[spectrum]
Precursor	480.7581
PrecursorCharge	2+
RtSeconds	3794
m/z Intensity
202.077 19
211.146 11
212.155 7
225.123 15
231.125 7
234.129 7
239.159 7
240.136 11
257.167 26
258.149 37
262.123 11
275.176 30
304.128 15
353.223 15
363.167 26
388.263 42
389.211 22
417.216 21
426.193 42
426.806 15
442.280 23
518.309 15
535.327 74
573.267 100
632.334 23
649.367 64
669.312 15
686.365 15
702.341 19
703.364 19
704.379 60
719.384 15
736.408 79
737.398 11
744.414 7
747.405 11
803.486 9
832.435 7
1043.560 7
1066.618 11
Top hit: [-17.0265]-QLSNFLQK
Assignment confidence: firm
Precursor mass error: -6.2 ppm | Share of listed intensity explained: 55% | Bond coverage: 5 of 7 | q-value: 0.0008 | Measured neutral mass: 959.502 Da | Residues the ladder does not order: Q1-L2, Q7-K8
Fragment matches:
  225.12 b_2
  258.15 y_2-NH3
  275.18 y_2
  388.26 y_3
  426.19 b_4
  535.33 y_4
  573.27 b_5
  632.33 y_5-NH3
  649.37 y_5
  669.31 b_6-NH3
  719.38 y_6-NH3
  736.41 y_6

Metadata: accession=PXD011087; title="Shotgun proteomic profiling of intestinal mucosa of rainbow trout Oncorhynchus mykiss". The sample material stems from Oncorhynchus mykiss. Proteolytic enzyme: trypsin. MS/MS acquired on TripleTOF 5600.